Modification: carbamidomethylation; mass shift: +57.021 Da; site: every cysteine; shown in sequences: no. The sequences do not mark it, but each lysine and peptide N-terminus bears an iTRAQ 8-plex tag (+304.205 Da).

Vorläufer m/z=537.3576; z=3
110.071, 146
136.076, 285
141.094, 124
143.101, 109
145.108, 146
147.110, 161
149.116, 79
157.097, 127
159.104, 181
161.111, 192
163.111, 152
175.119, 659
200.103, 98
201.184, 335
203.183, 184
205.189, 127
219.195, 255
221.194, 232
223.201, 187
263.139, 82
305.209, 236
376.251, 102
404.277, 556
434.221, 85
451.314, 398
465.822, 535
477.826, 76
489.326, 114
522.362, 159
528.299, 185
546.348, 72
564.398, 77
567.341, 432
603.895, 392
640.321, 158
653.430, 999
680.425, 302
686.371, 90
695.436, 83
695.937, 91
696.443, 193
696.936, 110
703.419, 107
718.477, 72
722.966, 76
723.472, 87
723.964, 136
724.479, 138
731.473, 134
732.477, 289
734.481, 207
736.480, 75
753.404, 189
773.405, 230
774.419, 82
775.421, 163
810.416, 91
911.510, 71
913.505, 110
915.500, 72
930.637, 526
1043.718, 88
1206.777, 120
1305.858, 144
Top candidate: VYLPLLKR, probability 95%
Chemical formula: C63[13C]14H132N18[15N]2O16
Calculated mass: 1609.0541 Da
Intensity explained: 35%
Backbone bonds with an ion: 4 of 7
Protein's organism: Phaeodactylum tricornutum
Observed mass: 1609.051 Da
Annotation: 175.12: y1; 930.64: y5; 465.82: y5(2+); 1043.72: y6; 522.36: y6(2+); 1206.78: y7; 603.90: y7(2+); 404.28: b1; 567.34: b2; 680.43: b3; 718.48: b7(2+); 136.08: immonium Y; 305.21: whole tag

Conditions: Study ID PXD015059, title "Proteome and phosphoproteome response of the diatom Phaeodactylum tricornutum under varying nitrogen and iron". Organism(s): Phaeodactylum tricornutum. Digestion of the proteins employed trypsin. MS/MS acquired on LTQ Orbitrap Velos.